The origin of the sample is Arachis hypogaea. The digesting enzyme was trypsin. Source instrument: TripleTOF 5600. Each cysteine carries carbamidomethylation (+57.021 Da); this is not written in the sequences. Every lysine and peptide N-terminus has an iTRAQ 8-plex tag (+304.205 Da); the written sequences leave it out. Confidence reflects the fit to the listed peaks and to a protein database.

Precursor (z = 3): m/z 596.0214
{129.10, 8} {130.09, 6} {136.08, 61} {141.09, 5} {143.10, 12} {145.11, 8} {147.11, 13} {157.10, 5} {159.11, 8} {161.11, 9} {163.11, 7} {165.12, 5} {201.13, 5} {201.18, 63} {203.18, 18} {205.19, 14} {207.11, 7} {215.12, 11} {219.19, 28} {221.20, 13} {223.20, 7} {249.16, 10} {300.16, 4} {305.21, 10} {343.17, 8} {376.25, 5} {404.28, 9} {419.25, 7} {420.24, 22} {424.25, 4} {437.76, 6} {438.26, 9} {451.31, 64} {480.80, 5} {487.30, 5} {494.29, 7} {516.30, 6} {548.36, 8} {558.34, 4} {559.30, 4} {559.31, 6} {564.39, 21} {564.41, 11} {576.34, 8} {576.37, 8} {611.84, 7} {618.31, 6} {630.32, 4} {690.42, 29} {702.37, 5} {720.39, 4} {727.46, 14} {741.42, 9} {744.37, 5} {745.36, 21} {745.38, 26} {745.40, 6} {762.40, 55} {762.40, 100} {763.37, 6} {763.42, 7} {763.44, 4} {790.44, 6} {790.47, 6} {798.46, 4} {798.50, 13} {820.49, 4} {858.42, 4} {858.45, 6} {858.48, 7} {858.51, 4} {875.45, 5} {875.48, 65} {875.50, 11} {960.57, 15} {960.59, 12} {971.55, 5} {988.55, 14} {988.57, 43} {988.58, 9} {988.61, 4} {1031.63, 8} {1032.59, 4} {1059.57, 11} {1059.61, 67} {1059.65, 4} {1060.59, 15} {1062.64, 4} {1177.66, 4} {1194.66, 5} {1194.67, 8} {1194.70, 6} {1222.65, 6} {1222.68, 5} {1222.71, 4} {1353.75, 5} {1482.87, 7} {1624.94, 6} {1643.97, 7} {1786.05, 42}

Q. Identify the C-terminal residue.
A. K = lysine.

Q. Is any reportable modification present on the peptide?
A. Nope.

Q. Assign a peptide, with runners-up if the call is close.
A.
1. DRADLIAYLK (99%)

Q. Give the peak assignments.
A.
136.08	immonium Y
300.16	internal ADL
305.21	tag ion
343.17	internal RAD
420.24	b1+
451.31	y1+
558.34	b2-H2O+
559.31	b2-NH3+
564.39	y2+
576.34	b2+
611.84	b8++
727.46	y3+
745.38	b4-NH3+
762.40	b4+
798.50	y4+
858.48	b5-NH3+
875.50	b5+
960.57	a6+
971.55	b6-NH3+
988.57	b6+
1059.61	b7+
1194.67	a8+
1222.68	b8+
1786.05	precursor+